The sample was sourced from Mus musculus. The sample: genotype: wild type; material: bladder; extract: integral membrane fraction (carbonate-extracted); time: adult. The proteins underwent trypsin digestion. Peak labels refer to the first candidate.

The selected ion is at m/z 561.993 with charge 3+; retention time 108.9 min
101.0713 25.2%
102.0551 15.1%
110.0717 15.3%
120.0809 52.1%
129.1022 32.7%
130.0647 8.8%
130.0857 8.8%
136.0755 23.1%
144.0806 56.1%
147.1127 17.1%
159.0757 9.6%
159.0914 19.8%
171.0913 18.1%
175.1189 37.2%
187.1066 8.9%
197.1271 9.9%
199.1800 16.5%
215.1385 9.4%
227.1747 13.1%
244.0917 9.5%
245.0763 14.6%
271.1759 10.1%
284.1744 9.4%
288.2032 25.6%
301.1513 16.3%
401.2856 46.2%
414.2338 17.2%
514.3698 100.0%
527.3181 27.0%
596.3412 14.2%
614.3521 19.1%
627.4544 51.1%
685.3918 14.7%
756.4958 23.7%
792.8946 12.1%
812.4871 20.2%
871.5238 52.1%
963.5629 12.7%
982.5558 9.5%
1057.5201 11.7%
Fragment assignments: {"y(1)": 175.1189, "y(2)": 288.2032, "y(3)": 401.2856, "y(4)": 514.3698, "y(5)": 627.4544, "y(6)": 756.4958, "y(7)": 871.5238, "b(2)": 301.1513, "b(3)": 414.2338, "b(4)": 527.3181, "b(5)": 614.3521, "b(6)": 685.3918, "b(9)": 1057.5201, "y(2)-NH3": 271.1759, "y(8)-NH3": 982.5558, "b(5)-H2O": 596.3412, "int. SA": 159.0757, "int. LL-CO": 199.1800, "int. LL": 227.1747, "int. QD": 244.0917, "int. DE": 245.0763, "imm Q": 101.0713, "imm E": 102.0551}
Best candidate: [Carbamidomethyl]-DKLLSAQDEILLLR, probability 55%; else DK[Carbamidomethyl]LLSAQDEILLLR, probability 10%; else D[Carbamidomethyl]KLLSAQDEILLLR, probability 10%
Localization is not certain.
Observed mass: 1682.957 Da